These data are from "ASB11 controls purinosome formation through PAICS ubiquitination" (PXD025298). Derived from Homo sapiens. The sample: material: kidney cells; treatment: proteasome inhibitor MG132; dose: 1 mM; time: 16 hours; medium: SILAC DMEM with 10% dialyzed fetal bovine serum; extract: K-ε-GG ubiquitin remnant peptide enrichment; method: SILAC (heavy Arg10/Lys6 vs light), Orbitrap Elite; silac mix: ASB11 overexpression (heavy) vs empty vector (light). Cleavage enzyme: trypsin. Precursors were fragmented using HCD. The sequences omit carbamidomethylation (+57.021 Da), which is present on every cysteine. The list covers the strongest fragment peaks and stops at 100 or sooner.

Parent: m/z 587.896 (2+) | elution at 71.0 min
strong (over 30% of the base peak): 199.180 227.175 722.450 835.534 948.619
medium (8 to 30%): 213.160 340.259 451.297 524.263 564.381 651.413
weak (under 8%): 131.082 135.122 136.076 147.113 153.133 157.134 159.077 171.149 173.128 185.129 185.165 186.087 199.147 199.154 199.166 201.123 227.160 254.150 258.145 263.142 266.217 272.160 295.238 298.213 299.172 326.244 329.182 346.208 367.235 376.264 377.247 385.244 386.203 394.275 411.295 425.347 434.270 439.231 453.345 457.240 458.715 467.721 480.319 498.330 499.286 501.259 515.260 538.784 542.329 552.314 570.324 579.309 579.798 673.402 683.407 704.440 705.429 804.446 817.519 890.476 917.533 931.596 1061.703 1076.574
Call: LLIIASIGQLK(+6) - high, 99%
PTMs: a heavy SILAC label on K11 | Monoisotopic mass: 1173.7792 Da | Share of listed intensity explained: 85% | Backbone bonds with an ion: 10 of 10 | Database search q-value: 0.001 | Protein: Tubulin-specific chaperone E (TBCE, Q15813) | Protein positions: 356-366 | Species: Homo sapiens | Neutral mass: 1173.777 Da | Order not fixed by the main ion series: none
Peak identities:
- 153.13: y1
- 266.22: y2
- 394.28: y3
- 451.30: y4
- 564.38: y5
- 651.41: y6
- 722.45: y7
- 835.53: y8
- 948.62: y9
- 1061.70: y10
- 227.18: b2
- 340.26: b3
- 453.35: b4
- 135.12: y1-H2O
- 376.26: y3-H2O
- 377.25: y3-NH3
- 434.27: y4-NH3
- 704.44: y7-H2O
- 705.43: y7-NH3
- 817.52: y8-H2O
- 931.60: y9-NH3
- 199.18: a2
- 425.35: a4
- 131.08: int. AS-CO
- 157.13: int. IA-CO
- 159.08: int. AS
- 173.13: int. SI-CO
- 185.13: int. IA
- 186.09: int. GQ
- 201.12: int. SI
- 254.15: int. IAS-H2O
- 258.15: int. SIG
- 272.16: int. IAS
- 298.21: int. IIA
- 299.17: int. IGQ
- 329.18: int. ASIG
- 385.24: int. IIAS
- 386.20: int. SIGQ
- 411.30: int. LIIA